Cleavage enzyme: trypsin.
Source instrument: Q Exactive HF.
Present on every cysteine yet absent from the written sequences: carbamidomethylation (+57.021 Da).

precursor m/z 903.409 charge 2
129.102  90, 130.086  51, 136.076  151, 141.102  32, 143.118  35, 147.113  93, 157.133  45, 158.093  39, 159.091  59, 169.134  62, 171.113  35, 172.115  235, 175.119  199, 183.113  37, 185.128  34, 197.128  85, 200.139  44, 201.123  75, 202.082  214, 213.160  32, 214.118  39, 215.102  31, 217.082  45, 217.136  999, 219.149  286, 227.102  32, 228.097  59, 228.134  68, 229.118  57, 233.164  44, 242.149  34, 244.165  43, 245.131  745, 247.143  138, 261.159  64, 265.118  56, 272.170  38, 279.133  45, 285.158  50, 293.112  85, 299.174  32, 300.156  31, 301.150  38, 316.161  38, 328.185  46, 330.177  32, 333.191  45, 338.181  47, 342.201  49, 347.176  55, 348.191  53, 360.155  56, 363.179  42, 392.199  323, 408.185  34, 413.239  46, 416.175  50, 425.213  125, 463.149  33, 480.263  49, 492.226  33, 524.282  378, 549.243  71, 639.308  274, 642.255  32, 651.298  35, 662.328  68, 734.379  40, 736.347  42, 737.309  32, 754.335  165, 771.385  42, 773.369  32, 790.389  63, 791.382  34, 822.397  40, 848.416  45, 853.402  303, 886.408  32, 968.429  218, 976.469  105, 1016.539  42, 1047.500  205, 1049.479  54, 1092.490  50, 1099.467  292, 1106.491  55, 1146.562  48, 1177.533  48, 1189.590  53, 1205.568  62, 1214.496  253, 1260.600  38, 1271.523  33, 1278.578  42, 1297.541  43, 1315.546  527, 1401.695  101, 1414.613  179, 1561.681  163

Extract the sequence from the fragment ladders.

The precursor at m/z 903.409 with charge 2+ has a neutral mass of 1804.803 Da.

The y-ion series, read from the C-terminus, with a start of 19.018 (water plus a proton):
y1 175.119: +156.101 = R
y2 338.181: +163.062 = Y
y3 425.213: +87.032 = S
y4 524.282: +99.069 = V
y5 639.308: +115.026 = D
y6 754.335: +115.027 = D
y7 853.402: +99.067 = V
y8 968.429: +115.027 = D
y9 1099.467: +131.038 = M
y10 1214.496: +115.029 = D
y11 1315.546: +101.050 = T
y12 1414.613: +99.067 = V
y13 1561.681: +147.068 = F
From the last y ion up to MH+: 244.13 = a mass that would fit F + P, or L/I + M

The b ions, taken from the N-terminus, build up from a proton (1.007):
b2 245.131: +244.124 = a mass that would fit F + P, or L/I + M
b3 392.199: +147.068 = F

Putting the steps together: [gap 244.124]FVTDMDVDDVSYR. This is not a full sequence.

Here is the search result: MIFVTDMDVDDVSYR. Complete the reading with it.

- MI: calculated 244.125, observed 244.124
Total: 1804.801 Da calculated, 1804.803 Da from the precursor.

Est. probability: 99%
Assigned peaks: a2 (217.136); b2 (245.131); y11 (1315.546); y4 (524.282); b3 (392.199); y7 (853.402); y9 (1099.467); int FV-CO (219.149); y5 (639.308); y10 (1214.496); y8 (968.429); y1 (175.119); y12 (1414.613); y6 (754.335); y13 (1561.681); immonium Y (136.076); int FV (247.143); y3 (425.213); int VT (201.123); int IF (261.159); int FVT (348.191); y2 (338.181); int TD (217.082); int IF-CO (233.164); y11-H2O (1297.541); y1-NH3 (158.093); int VT-H2O (183.113); y3-NH3 (408.185); int TDMD (463.149); y6-NH3 (737.309); int DV (215.102)